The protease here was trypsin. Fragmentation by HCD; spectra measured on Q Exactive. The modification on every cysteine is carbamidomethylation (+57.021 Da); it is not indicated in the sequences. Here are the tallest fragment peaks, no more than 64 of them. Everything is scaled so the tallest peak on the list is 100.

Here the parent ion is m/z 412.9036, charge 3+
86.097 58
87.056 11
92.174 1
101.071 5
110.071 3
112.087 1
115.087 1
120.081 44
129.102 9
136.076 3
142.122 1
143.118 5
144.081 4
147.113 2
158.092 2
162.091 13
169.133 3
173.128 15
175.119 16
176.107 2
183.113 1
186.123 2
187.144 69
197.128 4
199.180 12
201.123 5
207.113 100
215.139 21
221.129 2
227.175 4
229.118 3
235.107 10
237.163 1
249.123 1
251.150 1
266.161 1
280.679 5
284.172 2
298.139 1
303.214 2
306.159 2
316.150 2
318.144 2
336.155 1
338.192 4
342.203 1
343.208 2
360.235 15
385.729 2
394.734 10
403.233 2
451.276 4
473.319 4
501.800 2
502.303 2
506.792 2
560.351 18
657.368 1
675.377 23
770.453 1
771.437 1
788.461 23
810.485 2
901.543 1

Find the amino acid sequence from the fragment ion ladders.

In neutral form, the 3+ precursor at m/z 412.9036 has a mass of 1235.689 Da.

y series from the C-terminal end, starting value H2O + H+ (19.018):
y1 175.119: +156.101 = R
y2 303.214: +128.095 = K
y3 360.235: +57.021 = G
y4 473.319: +113.084 = L/I
y5 560.351: +87.032 = S
y6 675.377: +115.026 = D
y7 788.461: +113.084 = L/I
y8 901.543: +113.082 = L/I
Whole peptide (MH+) minus the last y ion: 335.15 = a gap of unknown composition

b-ion series, N-terminus onward, starting at 1.007 (a proton):
b2 235.107: +234.100 = possibly A + Y, or F + S, or H + P (order not shown)
b3 336.155: +101.048 = T

The steps fix <gap 234.100>TLLDSLGKR, where a mass stands for residues that they leave open. I and L are not distinguished.

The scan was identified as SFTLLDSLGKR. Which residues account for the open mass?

234.100: SF, 234.100 by calculation
The peptide's calculated mass is 1235.687 Da.

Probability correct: 99%
Explained peaks:
ion	m/z
y1	175.12
y2	303.21
y3	360.24
y4	473.32
y4²⁺	237.16
y5	560.35
y5²⁺	280.68
y6	675.38
y6²⁺	338.19
y7	788.46
y7²⁺	394.73
y8	901.54
y8²⁺	451.28
y9²⁺	501.80
b2	235.11
b3	336.16
y1-NH3	158.09
y3-NH3	343.21
y6-H2O	657.37
y7-H2O	770.45
y7-NH3	771.44
y7-H2O²⁺	385.73
b3-H2O	318.14
a2	207.11
int SL-CO	173.13
int SL-H2O	183.11
int GK	186.12
int TL-CO	187.14
int TL-H2O	197.13
int LL-CO	199.18
int SL	201.12
int TL	215.14
int FT-CO	221.13
int LL	227.18
int LD	229.12
int FT	249.12
int LDS-H2O	298.14
int LDS	316.15
int LLD	342.20
Imm-L/I	86.10
Imm-R-NH3	112.09
Imm-F	120.08
y9²⁺ iso1	502.30